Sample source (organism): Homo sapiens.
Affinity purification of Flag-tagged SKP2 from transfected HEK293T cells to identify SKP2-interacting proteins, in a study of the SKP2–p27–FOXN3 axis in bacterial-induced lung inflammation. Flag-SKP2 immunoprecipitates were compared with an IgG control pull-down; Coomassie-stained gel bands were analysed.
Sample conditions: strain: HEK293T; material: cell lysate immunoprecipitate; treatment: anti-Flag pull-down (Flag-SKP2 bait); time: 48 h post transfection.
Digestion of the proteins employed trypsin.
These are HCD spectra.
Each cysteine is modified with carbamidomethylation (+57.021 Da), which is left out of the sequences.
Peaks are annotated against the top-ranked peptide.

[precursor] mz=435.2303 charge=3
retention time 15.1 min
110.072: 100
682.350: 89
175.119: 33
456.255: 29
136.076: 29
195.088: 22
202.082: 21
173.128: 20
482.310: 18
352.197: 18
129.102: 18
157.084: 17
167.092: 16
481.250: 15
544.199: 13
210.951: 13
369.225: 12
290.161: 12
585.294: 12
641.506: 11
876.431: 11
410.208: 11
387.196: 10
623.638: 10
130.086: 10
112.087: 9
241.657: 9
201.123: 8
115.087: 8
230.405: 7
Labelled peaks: 175.119 y1+ | 369.225 y3+ | 456.255 y4+ | 585.294 y5+ | 682.350 y6+ | 410.208 y7++ | 876.431 y8+ | 201.123 b2+ | 352.197 y3-NH3+ | 173.128 a2+ | 167.092 internal GH-CO | 195.088 internal GH | 202.082 internal SN | 110.072 imm(H) | 112.087 imm(R-NH3)
Possible sequences:
1. LSNLGHPESPPR (prob. 99%)
Modifications: none
Monoisotopic mass: 1302.6680 Da
Mass error: +0.8 ppm
Share of listed intensity explained: 67%
Bond coverage: 8 of 11
Species: Homo sapiens
Neutral mass: 1302.669 Da
Peptide ends: one end was not made by the enzyme
Residues the ladder does not order: L1-S2, N3-L4